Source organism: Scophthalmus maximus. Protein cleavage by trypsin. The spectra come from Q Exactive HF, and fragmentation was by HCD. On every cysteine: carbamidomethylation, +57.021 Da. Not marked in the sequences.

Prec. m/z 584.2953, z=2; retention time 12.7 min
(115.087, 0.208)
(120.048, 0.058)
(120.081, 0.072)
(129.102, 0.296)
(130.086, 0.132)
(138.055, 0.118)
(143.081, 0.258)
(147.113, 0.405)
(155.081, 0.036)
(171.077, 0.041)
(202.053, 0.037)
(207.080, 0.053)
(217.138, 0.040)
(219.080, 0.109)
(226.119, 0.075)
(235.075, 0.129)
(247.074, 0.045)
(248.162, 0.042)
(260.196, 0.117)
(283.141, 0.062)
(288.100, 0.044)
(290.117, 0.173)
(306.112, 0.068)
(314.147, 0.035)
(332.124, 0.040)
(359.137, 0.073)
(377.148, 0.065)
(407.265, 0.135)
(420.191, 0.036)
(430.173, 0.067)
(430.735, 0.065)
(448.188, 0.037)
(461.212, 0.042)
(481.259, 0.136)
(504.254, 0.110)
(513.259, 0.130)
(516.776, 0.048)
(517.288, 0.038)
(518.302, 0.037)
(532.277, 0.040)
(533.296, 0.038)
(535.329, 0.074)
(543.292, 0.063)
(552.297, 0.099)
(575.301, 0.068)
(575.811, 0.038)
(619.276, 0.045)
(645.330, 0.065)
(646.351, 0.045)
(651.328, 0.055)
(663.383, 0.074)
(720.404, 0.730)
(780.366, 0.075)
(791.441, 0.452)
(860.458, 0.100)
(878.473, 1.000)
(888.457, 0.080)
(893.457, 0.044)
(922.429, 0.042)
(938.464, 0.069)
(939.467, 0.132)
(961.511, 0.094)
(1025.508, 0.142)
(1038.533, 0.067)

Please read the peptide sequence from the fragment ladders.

The neutral mass calculated from the precursor m/z 584.2953 and charge 2+ is 1166.576 Da.

The y ions, taken from the C-terminus, build up from water plus a proton (19.018):
y1 147.113: +128.095 = K
y2 260.196: +113.083 = L/I
y3 407.265: +147.069 = F
y4 535.329: +128.064 = Q
y5 663.383: +128.054 = Q
y6 720.404: +57.021 = G
y7 791.441: +71.037 = A
y8 878.473: +87.032 = S
y9 1025.508: +147.035 = M(+15.99)
Remaining mass between the last y ion and MH+: 142.08 = a mass that would fit A + A

In the b series, reading runs from the N-terminus and begins at a proton (1.007):
b2 143.081: +142.074 = a mass that would fit A + A
b3 290.117: +147.036 = M(+15.99)
b4 377.148: +87.031 = S
b5 448.188: +71.040 = A

Partial sequence: [142.074]M[+15.9949]SAGQQFLK. I and L are not distinguished.

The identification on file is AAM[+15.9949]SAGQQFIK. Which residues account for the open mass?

AA accounts for the 142.074 gap (calc. 142.074).
Calculated mass 1166.575 Da; observed 1166.576 Da.

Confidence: 99%
Labelled peaks: 115.087 -> a2, 120.081 -> immonium F, 129.102 -> y1-H2O, 130.086 -> y1-NH3, 143.081 -> b2, 147.113 -> y1, 207.080 -> int. M[+15.9949]S-CO, 219.080 -> int. AM[+15.9949], 226.119 -> b3-CH4SO, 235.075 -> int. M[+15.9949]S, 260.196 -> y2, 288.100 -> int. AM[+15.9949]S-H2O, 290.117 -> b3, 306.112 -> int. AM[+15.9949]S, 314.147 -> int. GQQ, 359.137 -> b4-H2O, 377.148 -> b4, 407.265 -> y3, 420.191 -> a5, 430.173 -> b5-H2O, 430.735 -> y8-H2O 2+, 448.188 -> b5, 461.212 -> int. GQQF, 481.259 -> y9-CH4SO 2+, 504.254 -> y9-H2O 2+, 513.259 -> y9 2+, 518.302 -> y4-NH3, 535.329 -> y4, 552.297 -> prec-CH4SO 2+, 646.351 -> y5-NH3, 663.383 -> y5, 720.404 -> y6, 791.441 -> y7, 860.458 -> y8-H2O, 878.473 -> y8, 961.511 -> y9-CH4SO, 1025.508 -> y9